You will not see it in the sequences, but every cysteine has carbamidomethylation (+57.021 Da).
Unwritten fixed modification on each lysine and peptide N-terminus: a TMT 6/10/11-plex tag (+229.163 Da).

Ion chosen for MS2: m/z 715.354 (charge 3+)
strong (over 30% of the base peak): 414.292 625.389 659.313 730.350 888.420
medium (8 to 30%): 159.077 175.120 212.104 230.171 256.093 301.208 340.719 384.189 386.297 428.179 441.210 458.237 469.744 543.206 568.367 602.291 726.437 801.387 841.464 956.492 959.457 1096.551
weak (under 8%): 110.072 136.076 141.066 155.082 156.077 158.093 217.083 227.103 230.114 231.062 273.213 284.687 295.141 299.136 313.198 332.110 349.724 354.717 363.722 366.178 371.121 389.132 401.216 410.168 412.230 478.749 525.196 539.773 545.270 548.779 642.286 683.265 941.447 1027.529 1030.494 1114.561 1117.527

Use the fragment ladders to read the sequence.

At charge 3+, a precursor m/z of 715.354 gives a neutral mass of 2143.040 Da.

y ladder, read from the C-terminal end, beginning with water plus a proton (19.018):
y1 175.120: +156.102 = R
y3 401.216: +226.096 = a gap that may be E + P (this step gives no order)
y4 458.237: +57.021 = G
y5 545.270: +87.033 = S
y6 602.291: +57.021 = G
y7 659.313: +57.022 = G
y8 730.350: +71.037 = A
y9 801.387: +71.037 = A
y10 888.420: +87.033 = S
y11 959.457: +71.037 = A
y12 1030.494: +71.037 = A
y13 1117.527: +87.033 = S
From the last y ion up to MH+: 1026.52 = an unread stretch

Here is the b series, read from the N-terminus and starting from a proton (1.007):
b1 301.208: +300.201 = A with the terminal +229.16
b2 414.292: +113.084 = L/I
b4 568.367: +154.075 = a gap that may be G + P (this step gives no order)
b5 625.389: +57.022 = G
b6 726.437: +101.048 = T
b7 841.464: +115.027 = D
b8 956.492: +115.028 = maybe D
b9 1027.529: +71.037 = A
b10 1114.561: +87.032 = S

These steps get as far as AL<154.075>GTD<115.028>ASAASAAGGSG<226.096>R, leaving the gaps open. L is written for L/I.

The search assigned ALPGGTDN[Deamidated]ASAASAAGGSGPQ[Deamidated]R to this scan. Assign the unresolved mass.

Gap 154.075 -> PG (154.074)
Gap 115.028 -> N[Deamidated] (115.027)
Gap 226.096 -> PQ[Deamidated] (226.095)
Whole peptide: calculated 2143.034 Da, measured 2143.040.

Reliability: confident, 99%
Peak assignments: 141.066 internal GT-H2O | 155.082 internal PG | 158.093 y1-NH3 | 159.077 internal GT | 175.120 y1 | 212.104 internal PGG | 217.083 internal TD | 227.103 internal PQ[Deamidated] | 230.114 internal ASA | 230.171 intact tag | 231.062 internal DN[Deamidated] | 273.213 a1 | 299.136 internal GSGP | 301.208 b1 | 332.110 internal TDN[Deamidated] | 384.189 y3-NH3 | 386.297 a2 | 389.132 internal GTDN[Deamidated] | 401.216 y3 | 414.292 b2 | 428.179 internal PGGTD | 441.210 y4-NH3 | 458.237 y4 | 543.206 internal PGGTDN[Deamidated] | 545.270 y5 | 568.367 b4 | 602.291 y6 | 625.389 b5 | 642.286 y7-NH3 | 659.313 y7 | 726.437 b6 | 730.350 y8 | 801.387 y9 | 841.464 b7 | 888.420 y10 | 941.447 y11-H2O | 956.492 b8 | 959.457 y11 | 1027.529 b9 | 1030.494 y12 | 1096.551 b10-H2O | 1114.561 b10 | 1117.527 y13